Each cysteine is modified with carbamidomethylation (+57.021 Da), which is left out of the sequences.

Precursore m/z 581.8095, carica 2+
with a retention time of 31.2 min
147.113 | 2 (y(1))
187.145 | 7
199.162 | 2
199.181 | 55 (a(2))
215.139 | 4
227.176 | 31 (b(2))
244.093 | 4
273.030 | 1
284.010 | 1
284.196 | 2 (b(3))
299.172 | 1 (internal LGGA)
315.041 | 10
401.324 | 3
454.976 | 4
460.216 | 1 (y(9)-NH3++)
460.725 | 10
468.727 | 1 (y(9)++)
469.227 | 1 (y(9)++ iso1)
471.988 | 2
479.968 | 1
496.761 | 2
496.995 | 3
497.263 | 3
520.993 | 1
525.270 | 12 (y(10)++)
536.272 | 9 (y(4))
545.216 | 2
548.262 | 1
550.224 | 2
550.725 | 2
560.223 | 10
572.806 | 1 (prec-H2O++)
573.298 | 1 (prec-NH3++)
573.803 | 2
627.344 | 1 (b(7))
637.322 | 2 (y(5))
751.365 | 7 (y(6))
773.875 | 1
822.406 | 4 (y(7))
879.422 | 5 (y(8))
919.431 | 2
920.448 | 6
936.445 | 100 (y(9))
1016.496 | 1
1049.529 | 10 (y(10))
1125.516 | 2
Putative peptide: ILGGANTPYEK, 0.99
PTMs: none; Molecular formula: C52H83N13O17; Monoisotopic mass: 1161.6030 Da; Intensity explained: 74%; Species: Homo sapiens; Observed mass: 1161.604 Da

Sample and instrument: The analysed material came from Homo sapiens. Dissociation method: HCD.